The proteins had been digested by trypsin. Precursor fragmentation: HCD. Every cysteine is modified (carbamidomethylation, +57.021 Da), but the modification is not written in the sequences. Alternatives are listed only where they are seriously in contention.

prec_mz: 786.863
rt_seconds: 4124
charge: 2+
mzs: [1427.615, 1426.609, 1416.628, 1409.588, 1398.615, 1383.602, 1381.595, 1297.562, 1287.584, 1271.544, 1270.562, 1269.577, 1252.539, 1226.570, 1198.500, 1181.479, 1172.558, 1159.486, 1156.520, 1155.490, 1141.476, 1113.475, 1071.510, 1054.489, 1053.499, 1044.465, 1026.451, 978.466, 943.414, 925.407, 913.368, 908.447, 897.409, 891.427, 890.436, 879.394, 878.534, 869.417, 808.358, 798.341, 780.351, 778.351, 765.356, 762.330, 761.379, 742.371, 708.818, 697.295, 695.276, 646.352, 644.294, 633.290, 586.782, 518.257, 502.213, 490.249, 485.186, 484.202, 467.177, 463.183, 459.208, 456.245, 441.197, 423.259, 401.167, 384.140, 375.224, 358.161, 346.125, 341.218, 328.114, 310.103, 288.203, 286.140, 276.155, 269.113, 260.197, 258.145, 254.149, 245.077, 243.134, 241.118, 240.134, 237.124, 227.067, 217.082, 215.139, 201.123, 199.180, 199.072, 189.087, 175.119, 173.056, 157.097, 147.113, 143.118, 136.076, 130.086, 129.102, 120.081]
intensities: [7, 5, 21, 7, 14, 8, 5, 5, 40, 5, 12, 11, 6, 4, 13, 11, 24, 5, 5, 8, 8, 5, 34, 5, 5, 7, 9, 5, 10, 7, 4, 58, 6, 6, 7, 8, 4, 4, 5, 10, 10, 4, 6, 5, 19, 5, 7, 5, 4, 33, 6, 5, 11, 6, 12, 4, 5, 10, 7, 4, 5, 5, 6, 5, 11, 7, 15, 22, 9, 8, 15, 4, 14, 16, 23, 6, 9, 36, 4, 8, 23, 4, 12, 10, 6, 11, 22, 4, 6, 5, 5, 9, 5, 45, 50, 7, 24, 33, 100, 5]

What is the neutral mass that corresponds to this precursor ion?
The expression (m/z − 1.00728) × 2 evaluates to 1571.711 Da.

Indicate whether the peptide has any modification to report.
Yes. Present: carbamylation on the N-terminus.

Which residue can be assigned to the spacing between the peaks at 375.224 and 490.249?
For a gap of 115.025, the match is aspartate (D), with residue mass 115.027.

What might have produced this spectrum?
#1 (carb)-LEDTYFDRDVEK (99%)

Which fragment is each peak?
imm F (120.081), a1 (129.102), y1-NH3 (130.086), imm Y (136.076), y1 (147.113), b1 (157.097), internal DT-CO (189.087), internal DT-H2O (199.072), internal DT (217.082), internal ED-H2O (227.067), internal ED (245.077), a2 (258.145), y2 (276.155), b2 (286.140), internal EDT-H2O (328.114), internal EDT (346.125), y3 (375.224), b3 (401.167), b4-H2O (484.202), y4 (490.249), b4 (502.213), y9++ (586.782), y10++ (644.294), y5 (646.352), y11++ (708.818), y6 (761.379), precursor-NH3++ (778.351), y7-H2O (890.436), y7-NH3 (891.427), y7 (908.447), y8-H2O (1053.499), y8-NH3 (1054.489), y8 (1071.510), y9 (1172.558), b9-NH3 (1181.479), b9 (1198.500), y10-H2O (1269.577), y10-NH3 (1270.562), y10 (1287.584), b10 (1297.562), y11-H2O (1398.615), b11-NH3 (1409.588), y11 (1416.628), b11 (1426.609), b11 isotope (1427.615)

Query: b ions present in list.
b1, b2, b3, b4, b9, b10 and b11.

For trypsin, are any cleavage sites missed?
1 missed: after R8.

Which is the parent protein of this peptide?
Hydroxymethylglutaryl-CoA synthase, cytoplasmic (HMGCS1, Q01581), residues 306 to 317.